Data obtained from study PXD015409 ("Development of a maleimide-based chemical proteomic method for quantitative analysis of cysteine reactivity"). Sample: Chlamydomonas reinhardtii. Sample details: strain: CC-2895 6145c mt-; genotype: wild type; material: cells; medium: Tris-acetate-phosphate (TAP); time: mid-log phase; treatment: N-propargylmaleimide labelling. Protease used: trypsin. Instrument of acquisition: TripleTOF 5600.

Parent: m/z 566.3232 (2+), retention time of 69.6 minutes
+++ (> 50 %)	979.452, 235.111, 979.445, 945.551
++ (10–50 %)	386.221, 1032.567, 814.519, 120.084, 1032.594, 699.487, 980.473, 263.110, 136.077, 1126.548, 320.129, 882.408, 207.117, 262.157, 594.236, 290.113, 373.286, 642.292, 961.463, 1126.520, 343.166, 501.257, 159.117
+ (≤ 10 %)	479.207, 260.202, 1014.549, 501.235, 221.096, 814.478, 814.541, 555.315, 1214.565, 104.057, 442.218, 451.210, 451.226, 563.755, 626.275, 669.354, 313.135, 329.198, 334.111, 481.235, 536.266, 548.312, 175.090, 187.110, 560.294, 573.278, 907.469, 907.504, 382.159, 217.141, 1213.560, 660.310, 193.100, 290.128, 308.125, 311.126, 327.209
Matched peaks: y2 (260.20); y3 (373.29); y6 (699.49); y7 (814.52); y8 (945.55); y9 (1032.59); b2 (187.11); b6 (660.31); b6-H2O (642.29); a2 (159.12)
Possible peptides:
1) VSMDLNVLIK | 0.90
PTMs: none
Molecular formula: C50H90N12O15S
Calculated monoisotopic mass: 1130.6369 Da
Precursor mass error: -4.5 ppm
Intensity explained: 19%
Backbone bonds with an ion: 7 of 9
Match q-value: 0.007
Measured neutral mass: 1130.632 Da
Order not shown by the fragments: L5-N6, I9-K10